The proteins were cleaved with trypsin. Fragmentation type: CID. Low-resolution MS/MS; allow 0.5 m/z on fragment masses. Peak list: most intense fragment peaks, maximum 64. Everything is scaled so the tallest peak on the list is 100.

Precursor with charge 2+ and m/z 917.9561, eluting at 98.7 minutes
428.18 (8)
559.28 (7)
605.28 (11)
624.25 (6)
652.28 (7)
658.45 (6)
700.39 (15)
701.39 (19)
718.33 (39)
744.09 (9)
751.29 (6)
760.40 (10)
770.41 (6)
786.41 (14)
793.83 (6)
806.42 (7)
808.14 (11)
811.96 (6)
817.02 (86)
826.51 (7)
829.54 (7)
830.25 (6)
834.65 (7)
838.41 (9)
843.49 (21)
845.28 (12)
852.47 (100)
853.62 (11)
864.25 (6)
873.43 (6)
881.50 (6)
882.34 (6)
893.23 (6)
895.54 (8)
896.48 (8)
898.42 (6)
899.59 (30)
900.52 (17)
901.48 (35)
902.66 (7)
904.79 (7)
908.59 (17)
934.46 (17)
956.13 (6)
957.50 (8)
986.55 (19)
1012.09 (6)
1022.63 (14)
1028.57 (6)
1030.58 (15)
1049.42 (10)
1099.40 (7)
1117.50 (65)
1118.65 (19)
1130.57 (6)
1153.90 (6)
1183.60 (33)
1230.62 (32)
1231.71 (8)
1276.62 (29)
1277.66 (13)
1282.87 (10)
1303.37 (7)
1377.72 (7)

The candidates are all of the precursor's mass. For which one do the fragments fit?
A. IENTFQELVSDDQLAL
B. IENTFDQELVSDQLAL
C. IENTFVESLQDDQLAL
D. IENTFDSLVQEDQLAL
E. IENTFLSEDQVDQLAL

Candidate E. For the b and y ions, the match counts are 5 for A, 5 for B, 5 for C, 6 for D and 13 for E.

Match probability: 0.99
Peaks accounted for: 559.28 -> y5; 605.28 -> b5; 658.45 -> y6; 700.39 -> b6-H2O; 701.39 -> b6-NH3; 718.33 -> b6; 786.41 -> y7; 901.48 -> y8; 902.66 -> y8 13C; 934.46 -> b8; 1030.58 -> y9; 1049.42 -> b9; 1117.50 -> y10; 1118.65 -> y10 13C; 1230.62 -> y11; 1231.71 -> y11 13C; 1276.62 -> b11; 1277.66 -> b11 13C; 1377.72 -> y12